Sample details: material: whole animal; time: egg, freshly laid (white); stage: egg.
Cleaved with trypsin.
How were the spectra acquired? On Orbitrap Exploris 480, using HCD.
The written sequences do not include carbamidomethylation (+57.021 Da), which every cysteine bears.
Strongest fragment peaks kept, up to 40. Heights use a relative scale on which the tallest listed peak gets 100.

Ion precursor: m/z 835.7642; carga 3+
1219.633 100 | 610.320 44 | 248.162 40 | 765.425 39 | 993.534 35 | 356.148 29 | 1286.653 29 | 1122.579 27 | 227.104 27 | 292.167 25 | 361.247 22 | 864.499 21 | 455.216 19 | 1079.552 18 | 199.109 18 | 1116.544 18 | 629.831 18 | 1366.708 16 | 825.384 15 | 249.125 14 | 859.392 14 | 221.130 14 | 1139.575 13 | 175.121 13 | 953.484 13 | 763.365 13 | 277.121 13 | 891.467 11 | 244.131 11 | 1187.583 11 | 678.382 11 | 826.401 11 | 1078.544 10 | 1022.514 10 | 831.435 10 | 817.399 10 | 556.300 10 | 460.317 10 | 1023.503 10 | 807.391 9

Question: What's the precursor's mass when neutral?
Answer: Using (m/z − 1.00728) × 3, the mass is 2504.271 Da.

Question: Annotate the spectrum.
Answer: 248.162: y2+; 361.247: y3+; 460.317: y4+; 678.382: y6+; 765.425: y7+; 864.499: y8+; 993.534: y9+; 1122.579: y10+; 1219.633: y11+; 610.320: y11++; 1366.708: y12+; 1022.514: y18++; 763.365: b7+; 891.467: b8+; 1139.575: b10+; 1286.653: b11+; 1023.503: b18++; 199.109: int. PE-CO; 221.130: int. TF-CO; 227.104: int. PE; 244.131: int. DK; 249.125: int. TF; 292.167: int. YK; 356.148: int. PEE; 455.216: int. PEEV

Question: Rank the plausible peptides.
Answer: VAYKGEDKTFFPEEVSSMVLTK, 99%

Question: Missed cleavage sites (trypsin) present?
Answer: Missed sites: 2, after K4 and K8.

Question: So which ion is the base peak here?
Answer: Identity of m/z 1219.633: y11+ - the last 11 residues (PEEVSSMVLTK), charge 1+.

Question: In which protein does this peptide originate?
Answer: Heat shock 70 kDa protein cognate 4 (BmHSC70-4, Q8N0P2), residues 105 to 126.

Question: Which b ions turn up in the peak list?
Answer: b7, b8, b10, b11 and b18.